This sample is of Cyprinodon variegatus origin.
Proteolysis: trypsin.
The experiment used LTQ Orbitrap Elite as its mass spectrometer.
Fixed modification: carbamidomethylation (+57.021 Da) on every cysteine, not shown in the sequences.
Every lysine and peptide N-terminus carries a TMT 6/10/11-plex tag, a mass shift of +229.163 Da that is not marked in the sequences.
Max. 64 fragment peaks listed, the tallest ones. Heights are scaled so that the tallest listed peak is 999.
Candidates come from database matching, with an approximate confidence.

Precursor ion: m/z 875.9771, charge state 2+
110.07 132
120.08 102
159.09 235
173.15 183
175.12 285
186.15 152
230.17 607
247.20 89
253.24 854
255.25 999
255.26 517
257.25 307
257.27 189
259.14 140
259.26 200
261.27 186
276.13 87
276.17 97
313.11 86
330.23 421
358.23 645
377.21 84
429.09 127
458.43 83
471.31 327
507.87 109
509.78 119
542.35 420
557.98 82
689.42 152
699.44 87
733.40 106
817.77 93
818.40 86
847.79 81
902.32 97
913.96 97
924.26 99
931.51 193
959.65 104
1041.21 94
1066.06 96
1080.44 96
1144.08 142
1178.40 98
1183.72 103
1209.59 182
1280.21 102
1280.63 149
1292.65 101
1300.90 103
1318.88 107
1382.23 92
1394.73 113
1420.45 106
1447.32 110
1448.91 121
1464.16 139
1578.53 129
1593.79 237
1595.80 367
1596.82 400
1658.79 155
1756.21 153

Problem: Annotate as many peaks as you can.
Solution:
175.12,y1
276.17,y2
377.21,y3
733.40,y6
1209.59,y10
1280.63,y11
358.23,b1
471.31,b2
542.35,b3
689.42,b4
931.51,b6
259.14,y2-NH3
330.23,a1
120.08,imm F
159.09,imm W
230.17,tag ion

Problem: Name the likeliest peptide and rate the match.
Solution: QLAFQNSWGITTR - 99%

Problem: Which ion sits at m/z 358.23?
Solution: The peak at m/z 358.23 is b1: the first residue (Q), charge 1+.

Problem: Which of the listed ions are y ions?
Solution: y1, y2, y3, y6, y10 and y11.